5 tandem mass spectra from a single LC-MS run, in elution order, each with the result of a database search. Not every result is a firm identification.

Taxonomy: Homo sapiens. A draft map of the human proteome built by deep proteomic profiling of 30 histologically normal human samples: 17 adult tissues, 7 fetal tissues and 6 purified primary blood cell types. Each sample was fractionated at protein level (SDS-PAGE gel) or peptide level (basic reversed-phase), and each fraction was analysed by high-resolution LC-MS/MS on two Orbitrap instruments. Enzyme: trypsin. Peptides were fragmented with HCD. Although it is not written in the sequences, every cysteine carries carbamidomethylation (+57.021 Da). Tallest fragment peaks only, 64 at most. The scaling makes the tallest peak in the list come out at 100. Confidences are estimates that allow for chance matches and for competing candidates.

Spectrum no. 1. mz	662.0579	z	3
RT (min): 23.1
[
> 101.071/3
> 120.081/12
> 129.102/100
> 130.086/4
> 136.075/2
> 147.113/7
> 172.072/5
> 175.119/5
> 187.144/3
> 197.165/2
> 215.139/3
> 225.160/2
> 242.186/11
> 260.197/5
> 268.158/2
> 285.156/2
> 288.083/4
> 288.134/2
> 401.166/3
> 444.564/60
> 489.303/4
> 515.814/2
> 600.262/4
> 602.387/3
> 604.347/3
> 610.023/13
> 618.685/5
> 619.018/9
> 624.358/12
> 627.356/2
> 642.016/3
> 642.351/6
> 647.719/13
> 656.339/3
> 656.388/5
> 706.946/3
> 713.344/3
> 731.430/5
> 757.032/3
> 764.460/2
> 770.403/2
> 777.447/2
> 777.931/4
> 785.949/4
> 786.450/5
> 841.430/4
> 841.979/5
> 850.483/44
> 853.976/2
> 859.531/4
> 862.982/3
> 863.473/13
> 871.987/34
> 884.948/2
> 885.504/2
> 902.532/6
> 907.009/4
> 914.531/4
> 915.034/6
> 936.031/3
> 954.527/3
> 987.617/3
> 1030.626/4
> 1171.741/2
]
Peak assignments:
mz,ion
147.11,y1
260.20,y2
489.30,y4
602.39,y5
731.43,y6
902.53,y7
1030.63,y8
515.81,y8²⁺
871.99,y15²⁺
936.03,y16²⁺
624.36,y16³⁺
242.19,b2
642.35,b6
770.40,b7
954.53,b9
862.98,b15²⁺
129.10,y1-H2O
130.09,y1-NH3
885.50,y7-NH3
777.45,y13-NH3²⁺
863.47,y15-NH3²⁺
225.16,b2-NH3
853.98,b15-H2O²⁺
288.08,GDD internal
401.17,GDDL internal
101.07,imm Q
Hits:
* LKGDDLQAIKK[+43.0058]ELTQIK (prob. 0.70)
* [+43.0058]-LKGDDLQAIKKELTQIK (prob. 0.25)
* LKGDDLQAIK[+43.0058]KELTQIK (prob. 0.05)
Too few site-determining ions to place the modification firmly.
Protein: Heterogeneous nuclear ribonucleoproteins C1/C2 (HNRNPC, P07910) | Residues: 188-204

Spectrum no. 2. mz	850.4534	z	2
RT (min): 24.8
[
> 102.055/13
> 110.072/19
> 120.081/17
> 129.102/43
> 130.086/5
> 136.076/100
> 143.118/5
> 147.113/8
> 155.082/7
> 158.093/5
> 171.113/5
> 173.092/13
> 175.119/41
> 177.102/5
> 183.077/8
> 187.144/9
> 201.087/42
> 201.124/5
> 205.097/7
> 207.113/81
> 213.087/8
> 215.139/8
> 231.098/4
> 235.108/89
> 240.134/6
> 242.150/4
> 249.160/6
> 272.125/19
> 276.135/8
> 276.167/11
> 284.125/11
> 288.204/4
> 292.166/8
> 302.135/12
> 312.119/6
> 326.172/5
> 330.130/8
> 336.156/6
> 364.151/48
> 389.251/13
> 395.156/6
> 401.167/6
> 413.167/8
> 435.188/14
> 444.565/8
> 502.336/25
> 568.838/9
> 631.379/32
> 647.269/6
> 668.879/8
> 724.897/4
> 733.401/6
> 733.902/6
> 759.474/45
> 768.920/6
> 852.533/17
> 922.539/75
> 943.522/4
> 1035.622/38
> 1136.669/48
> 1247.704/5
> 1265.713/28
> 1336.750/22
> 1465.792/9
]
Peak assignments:
mz,ion
175.12,y1
276.17,y2
389.25,y3
502.34,y4
631.38,y5
759.47,y6
922.54,y7
1035.62,y8
1136.67,y9
568.84,y9²⁺
1265.71,y10
1336.75,y11
668.88,y11²⁺
1465.79,y12
733.40,y12²⁺
768.92,y13²⁺
235.11,b2
364.15,b3
435.19,b4
158.09,y1-NH3
1247.70,y10-H2O
647.27,b6-H2O
207.11,a2
336.16,a3
173.09,AE-CO internal
183.08,AE-H2O internal
187.14,TL-CO internal
201.09,AE internal
213.09,ET-H2O internal
215.14,TL internal
231.10,ET internal
272.13,AEA internal
284.13,AET-H2O internal
292.17,YK internal
302.14,AET internal
312.12,EAE-H2O internal
330.13,EAE internal
401.17,AEAE internal
102.06,imm E
136.08,imm Y
733.90,y12²⁺ iso1
Hits:
* YAEAETLYKEILTR (prob. 0.99)
Chemical formula: C77H122N18O25 | Calculated mass: 1698.8829 Da | Mass error: +5.5 ppm | Backbone bonds with an ion: 13 of 13 | Protein: Kinesin light chain 4 (KLC4, Q9NSK0) | Residues: 395-408

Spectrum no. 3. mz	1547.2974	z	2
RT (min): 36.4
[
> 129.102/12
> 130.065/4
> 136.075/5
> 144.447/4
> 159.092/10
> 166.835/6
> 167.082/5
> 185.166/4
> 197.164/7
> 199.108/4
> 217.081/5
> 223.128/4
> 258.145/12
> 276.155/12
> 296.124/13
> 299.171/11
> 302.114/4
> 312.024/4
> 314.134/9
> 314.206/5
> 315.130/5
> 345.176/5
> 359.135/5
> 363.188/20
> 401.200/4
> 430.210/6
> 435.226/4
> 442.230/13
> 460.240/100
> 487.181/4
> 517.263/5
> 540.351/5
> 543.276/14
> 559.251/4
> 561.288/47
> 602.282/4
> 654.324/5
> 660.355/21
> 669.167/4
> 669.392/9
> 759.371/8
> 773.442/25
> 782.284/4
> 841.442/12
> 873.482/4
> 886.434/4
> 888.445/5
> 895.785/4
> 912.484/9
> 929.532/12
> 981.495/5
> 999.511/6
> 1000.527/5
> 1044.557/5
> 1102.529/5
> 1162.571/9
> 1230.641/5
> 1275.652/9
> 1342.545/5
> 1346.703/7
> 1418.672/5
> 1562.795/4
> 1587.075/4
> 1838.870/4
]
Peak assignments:
mz,ion
276.16,y2
363.19,y3
460.24,y4
561.29,y5
660.36,y6
773.44,y7
929.53,y9
1044.56,y10
1230.64,y11
540.35,b5
669.39,b6
841.44,b8
912.48,b9
999.51,b10
1162.57,b11
1275.65,b12
1346.70,b13
129.10,y1-H2O
258.15,y2-H2O
345.18,y3-H2O
442.23,y4-H2O
543.28,y5-H2O
981.50,b10-H2O
1102.53,b21-H2O²⁺
199.11,TP internal
217.08,SE internal
296.12,PSE-H2O internal
299.17,LGQ internal
302.11,WD internal
314.13,PSE internal
314.21,IVT internal
315.13,GQE internal
359.14,WDG internal
435.23,ASYL internal
136.08,imm Y
159.09,imm W
Hits:
* KILGQEGDASYLASEISTWDGVIVTPSEK (prob. 0.99)
Chemical formula: C137H217N33O48 | Calculated mass: 3092.5554 Da | Mass error: +8.0 ppm | Backbone bonds with an ion: 17 of 28 | Protein: Interleukin enhancer-binding factor 2 (ILF2, Q12905) | Residues: 328-356

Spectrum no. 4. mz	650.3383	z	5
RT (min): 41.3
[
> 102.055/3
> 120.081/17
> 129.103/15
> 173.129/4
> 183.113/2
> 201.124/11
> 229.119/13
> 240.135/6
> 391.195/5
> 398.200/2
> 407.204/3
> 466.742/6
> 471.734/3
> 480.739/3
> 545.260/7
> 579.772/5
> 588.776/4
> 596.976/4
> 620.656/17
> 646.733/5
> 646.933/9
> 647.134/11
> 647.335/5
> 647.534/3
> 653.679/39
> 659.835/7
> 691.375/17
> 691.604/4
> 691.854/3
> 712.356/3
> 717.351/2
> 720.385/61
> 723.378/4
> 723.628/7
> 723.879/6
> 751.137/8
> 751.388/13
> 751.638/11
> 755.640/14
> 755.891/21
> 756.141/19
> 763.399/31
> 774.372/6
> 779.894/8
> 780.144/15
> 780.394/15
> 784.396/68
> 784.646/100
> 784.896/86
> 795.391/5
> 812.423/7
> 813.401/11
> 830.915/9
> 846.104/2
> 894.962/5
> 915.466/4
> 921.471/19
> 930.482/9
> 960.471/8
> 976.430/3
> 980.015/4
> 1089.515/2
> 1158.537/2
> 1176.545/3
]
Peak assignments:
mz,ion
391.20,y3
659.84,y11²⁺
717.35,y12²⁺
774.37,y13²⁺
830.92,y14²⁺
894.96,y15²⁺
596.98,y15³⁺
930.48,y16²⁺
620.66,y16³⁺
980.02,y17²⁺
653.68,y17³⁺
691.38,y18³⁺
720.39,y19³⁺
763.40,y20³⁺
812.42,y21³⁺
846.10,y22³⁺
921.47,y24³⁺
229.12,b2
712.36,b6
813.40,b7
407.20,b7²⁺
960.47,b8
480.74,b8²⁺
1089.52,b9
545.26,b9²⁺
1176.55,b10
588.78,b10²⁺
915.47,b24³⁺
795.39,b7-H2O
398.20,b7-H2O²⁺
471.73,b8-H2O²⁺
1158.54,b10-H2O
579.77,b10-H2O²⁺
201.12,a2
646.73,precursor-H2O⁵⁺
646.93,precursor-NH3⁵⁺
102.06,imm E
120.08,imm F
647.13,precursor-NH3⁵⁺ iso1
647.34,precursor-NH3⁵⁺ iso2
647.53,precursor-NH3⁵⁺ iso3
Hits:
* IDEKPETFESLVAKLNDAERELSEISER (prob. 0.99)
Chemical formula: C139H227N37O52 | Calculated mass: 3246.6256 Da | Mass error: +9.1 ppm | Backbone bonds with an ion: 16 of 27 | Protein: Kanadaptin (SLC4A1AP, Q9BWU0) | Residues: 438-465

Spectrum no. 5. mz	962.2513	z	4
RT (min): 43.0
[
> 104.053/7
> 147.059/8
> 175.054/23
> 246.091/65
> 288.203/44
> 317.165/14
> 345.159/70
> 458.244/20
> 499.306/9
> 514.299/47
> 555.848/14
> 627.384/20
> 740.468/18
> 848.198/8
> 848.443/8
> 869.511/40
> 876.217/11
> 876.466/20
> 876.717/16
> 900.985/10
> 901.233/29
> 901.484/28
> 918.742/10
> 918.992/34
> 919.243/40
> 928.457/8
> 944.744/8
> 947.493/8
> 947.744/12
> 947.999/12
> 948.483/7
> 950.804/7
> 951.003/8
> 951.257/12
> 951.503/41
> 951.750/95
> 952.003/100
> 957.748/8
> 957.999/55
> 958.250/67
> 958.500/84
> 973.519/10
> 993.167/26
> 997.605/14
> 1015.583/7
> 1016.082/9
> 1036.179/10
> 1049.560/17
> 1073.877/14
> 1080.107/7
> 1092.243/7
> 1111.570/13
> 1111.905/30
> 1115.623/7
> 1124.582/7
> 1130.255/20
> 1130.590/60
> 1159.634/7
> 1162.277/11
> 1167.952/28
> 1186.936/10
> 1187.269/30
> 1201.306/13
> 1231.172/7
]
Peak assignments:
mz,ion
288.20,y2
514.30,y4
627.38,y5
740.47,y6
869.51,y7
997.61,y8
499.31,y8²⁺
555.85,y9²⁺
1015.58,y16²⁺
1080.11,y17²⁺
1115.62,y18²⁺
1231.17,y21²⁺
973.52,y25³⁺
1092.24,y28³⁺
1130.26,y29³⁺
1167.95,y30³⁺
876.22,y30⁴⁺
900.99,y31⁴⁺
918.74,y32⁴⁺
175.05,b1
246.09,b2
345.16,b3
458.24,b4
928.46,b8
993.17,b26³⁺
1036.18,b27³⁺
1073.88,b28³⁺
1111.57,b29³⁺
1186.94,b31³⁺
147.06,a1
317.17,a3
957.75,precursor-H2O⁴⁺
958.00,precursor-NH3⁴⁺
104.05,imm M
876.47,y30⁴⁺ iso1
876.72,y30⁴⁺ iso2
901.23,y31⁴⁺ iso1
901.48,y31⁴⁺ iso2
918.99,y32⁴⁺ iso1
919.24,y32⁴⁺ iso2
958.25,precursor-NH3⁴⁺ iso1
958.50,precursor-NH3⁴⁺ iso2
1016.08,y16²⁺ iso1
1111.91,b29³⁺ iso1
1130.59,y29³⁺ iso1
1187.27,b31³⁺ iso1
Hits:
* [+43.0058]-MAVLNEQVKEAEGSSAEYKKEIEELKELLPEIR (prob. 0.99)
Chemical formula: C167H277N43O58S | Calculated mass: 3844.9768 Da | Mass error: -0.2 ppm | Backbone bonds with an ion: 17 of 32 | Protein: Nuclear autoantigenic sperm protein (NASP, P49321) | Residues: 618-650